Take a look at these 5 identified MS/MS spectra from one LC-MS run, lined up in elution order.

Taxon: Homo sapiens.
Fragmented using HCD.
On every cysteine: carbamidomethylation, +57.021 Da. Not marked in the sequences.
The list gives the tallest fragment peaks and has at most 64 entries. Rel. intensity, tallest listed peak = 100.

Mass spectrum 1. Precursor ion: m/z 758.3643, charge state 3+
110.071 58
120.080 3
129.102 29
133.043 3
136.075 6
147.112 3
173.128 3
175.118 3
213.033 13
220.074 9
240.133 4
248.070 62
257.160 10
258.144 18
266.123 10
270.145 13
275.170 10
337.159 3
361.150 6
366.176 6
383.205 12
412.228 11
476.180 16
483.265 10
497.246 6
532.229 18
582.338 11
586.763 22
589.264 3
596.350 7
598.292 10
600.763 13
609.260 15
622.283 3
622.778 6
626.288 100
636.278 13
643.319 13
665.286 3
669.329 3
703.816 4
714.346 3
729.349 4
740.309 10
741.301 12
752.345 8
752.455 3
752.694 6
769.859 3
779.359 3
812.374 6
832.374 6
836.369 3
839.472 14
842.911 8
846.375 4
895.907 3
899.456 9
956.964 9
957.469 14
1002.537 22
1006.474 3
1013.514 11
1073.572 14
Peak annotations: 110.071 [immonium H], 129.102 [y1-H2O], 133.043 [immonium C(cam)], 136.075 [immonium Y], 147.112 [y1], 220.074 [a2], 248.070 [b2], 257.160 [y2-H2O], 258.144 [y2-NH3], 266.123 [internal-HQ], 275.170 [y2], 337.159 [internal-AHQ], 361.150 [b3], 412.228 [y3], 476.180 [b4], 483.265 [y4], 532.229 [b9++], 582.338 [y5], 589.264 [b5], 600.763 [b10++], 636.278 [b11++], 714.346 [y13++], 729.349 [y19+++], 752.694 [precursor-NH3+++], 769.859 [y14-H2O++], 839.472 [y8], 842.911 [y15++], 846.375 [b15++], 895.907 [b16++], 899.456 [y16++], 956.964 [y17++], 957.469 [y17++ M+1], 1002.537 [y9], 1013.514 [y18++], 1073.572 [y10]
Top hit: SCLDLKECGHAYSGIVAHQK (high)
Stretches of unproven order: K6-E7, C8-G9, S13-I15

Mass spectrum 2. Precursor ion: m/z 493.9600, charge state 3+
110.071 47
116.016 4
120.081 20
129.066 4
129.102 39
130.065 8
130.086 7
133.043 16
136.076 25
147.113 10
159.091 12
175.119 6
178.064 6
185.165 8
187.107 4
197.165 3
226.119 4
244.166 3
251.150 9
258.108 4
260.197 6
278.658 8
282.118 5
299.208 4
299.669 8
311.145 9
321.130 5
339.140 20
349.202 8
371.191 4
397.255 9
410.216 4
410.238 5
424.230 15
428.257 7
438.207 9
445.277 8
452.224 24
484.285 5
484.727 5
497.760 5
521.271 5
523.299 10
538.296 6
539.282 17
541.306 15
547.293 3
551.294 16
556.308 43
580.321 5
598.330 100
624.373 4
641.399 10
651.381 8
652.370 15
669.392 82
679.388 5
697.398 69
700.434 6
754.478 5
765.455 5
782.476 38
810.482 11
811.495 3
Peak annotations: 110.071 [immonium H], 129.102 [y1-H2O], 130.086 [y1-NH3], 147.113 [y1], 251.150 [internal-HL], 258.108 [internal-EQ], 260.197 [y2], 278.658 [b5++], 282.118 [internal-GSH], 299.208 [b3], 299.669 [y6++], 339.140 [internal-GGSH], 349.202 [y7++], 371.191 [internal-LEQ], 397.255 [y3], 410.238 [b4-H2O], 484.285 [y4], 523.299 [y5-H2O], 538.296 [b5-H2O], 539.282 [b5-NH3], 541.306 [y5], 556.308 [b5], 580.321 [y6-H2O], 598.330 [y6], 641.399 [a6], 651.381 [b6-H2O], 652.370 [b6-NH3], 669.392 [b6], 679.388 [y7-H2O], 697.398 [y7], 754.478 [a7], 765.455 [b7-NH3], 782.476 [b7], 810.482 [y8]
Top hit: KGLEQLLVGGSHLK picked at isotope +1 (fairly high)
Stretches of unproven order: K1-L3, E4-Q5

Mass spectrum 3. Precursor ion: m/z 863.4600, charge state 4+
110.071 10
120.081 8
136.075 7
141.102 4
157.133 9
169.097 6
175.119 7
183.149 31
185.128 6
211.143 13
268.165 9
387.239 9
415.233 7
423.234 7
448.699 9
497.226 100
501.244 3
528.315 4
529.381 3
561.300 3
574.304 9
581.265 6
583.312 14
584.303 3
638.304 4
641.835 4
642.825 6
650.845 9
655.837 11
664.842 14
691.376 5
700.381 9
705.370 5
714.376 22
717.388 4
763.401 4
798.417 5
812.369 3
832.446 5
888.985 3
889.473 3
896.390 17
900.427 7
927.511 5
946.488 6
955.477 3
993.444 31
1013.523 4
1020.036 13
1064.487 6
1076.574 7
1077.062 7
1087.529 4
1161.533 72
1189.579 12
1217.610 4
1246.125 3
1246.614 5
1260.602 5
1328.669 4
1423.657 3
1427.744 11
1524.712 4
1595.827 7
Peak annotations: 110.071 [immonium H], 120.081 [immonium F], 157.133 [a2], 175.119 [y1], 185.128 [b2], 268.165 [b3-H2O], 387.239 [y6-H2O++], 529.381 [y4], 584.303 [b12-H2O++], 717.388 [y12++], 832.446 [y14++], 888.985 [y15++], 946.488 [y16++], 1020.036 [y17++], 1076.574 [y18++]
Top hit: AITPPHPASQANIIFDITEGNLRDSFDIIKR picked at isotope +1 (fairly high)
Stretches of unproven order: A1-I2, T3-I13, T18-E19, G20-D27, I28-K30

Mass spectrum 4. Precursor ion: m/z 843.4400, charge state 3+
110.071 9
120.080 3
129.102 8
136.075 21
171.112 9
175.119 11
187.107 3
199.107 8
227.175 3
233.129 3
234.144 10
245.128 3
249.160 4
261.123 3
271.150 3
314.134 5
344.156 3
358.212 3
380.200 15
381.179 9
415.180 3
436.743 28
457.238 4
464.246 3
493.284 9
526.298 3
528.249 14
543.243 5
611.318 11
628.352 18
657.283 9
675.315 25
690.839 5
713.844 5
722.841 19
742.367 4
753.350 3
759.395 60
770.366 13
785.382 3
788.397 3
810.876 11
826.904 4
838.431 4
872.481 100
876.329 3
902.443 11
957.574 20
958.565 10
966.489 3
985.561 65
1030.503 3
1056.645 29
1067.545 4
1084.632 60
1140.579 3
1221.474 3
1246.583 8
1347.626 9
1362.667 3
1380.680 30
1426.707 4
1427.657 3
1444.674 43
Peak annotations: 120.080 [immonium F], 129.102 [y1-H2O], 171.112 [internal-PT-CO], 199.107 [internal-PT], 227.175 [internal-II], 234.144 [y2], 245.128 [internal-PF], 271.150 [b2], 314.134 [internal-PTD], 344.156 [internal-TQN], 358.212 [internal-PFL], 380.200 [b6++], 381.179 [y3], 415.180 [internal-PTDT], 436.743 [b7++], 457.238 [internal-TQNI], 464.246 [y4-CH4SO], 493.284 [b8++], 528.249 [y4], 543.243 [internal-PTDTQ], 611.318 [y5-CH4SO], 628.352 [b5], 657.283 [internal-PTDTQN], 675.315 [y5], 690.839 [y12-CH4SO++], 713.844 [y12-H2O++], 722.841 [y12++], 742.367 [b6-NH3], 759.395 [b6], 788.397 [y6], 872.481 [b7], 902.443 [y7], 957.574 [a8], 985.561 [b8], 1030.503 [y8], 1067.545 [y9-CH4SO], 1084.632 [b9], 1246.583 [y10], 1347.626 [y11], 1380.680 [y12-CH4SO], 1427.657 [y12-NH3], 1444.674 [y12]
Top hit: NRPFLMIIVPTDTQNIFFM[Oxidation]SK (high)
Stretches of unproven order: N1-R2, P3-L5, D12-T13, S20-K21

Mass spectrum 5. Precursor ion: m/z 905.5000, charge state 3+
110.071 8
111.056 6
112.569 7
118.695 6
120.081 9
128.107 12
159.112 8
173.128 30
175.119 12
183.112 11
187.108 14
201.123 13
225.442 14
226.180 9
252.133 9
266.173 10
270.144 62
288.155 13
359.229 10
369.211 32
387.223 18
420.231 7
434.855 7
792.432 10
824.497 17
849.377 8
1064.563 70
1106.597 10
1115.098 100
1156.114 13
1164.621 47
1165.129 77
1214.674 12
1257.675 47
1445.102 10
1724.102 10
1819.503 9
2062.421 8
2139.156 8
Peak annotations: 120.081 [immonium F], 159.112 [internal-SV-CO], 173.128 [a2], 175.119 [y1], 183.112 [b2-H2O], 187.108 [internal-SV], 201.123 [b2], 270.144 [b3-H2O], 288.155 [b3], 359.229 [a4], 369.211 [b4-H2O], 387.223 [b4], 824.497 [y6], 1064.563 [y17++], 1106.597 [y18-NH3++], 1115.098 [y18++], 1156.114 [y19-NH3++], 1164.621 [y19++], 1165.129 [y19++ M+1], 1214.674 [y9], 1257.675 [y21++]
Top hit: VTSVVTGFNNLPDRFKDFLLYLR (fairly high)
Stretches of unproven order: V1-T2, G7-R14, F15-D17, F18-L22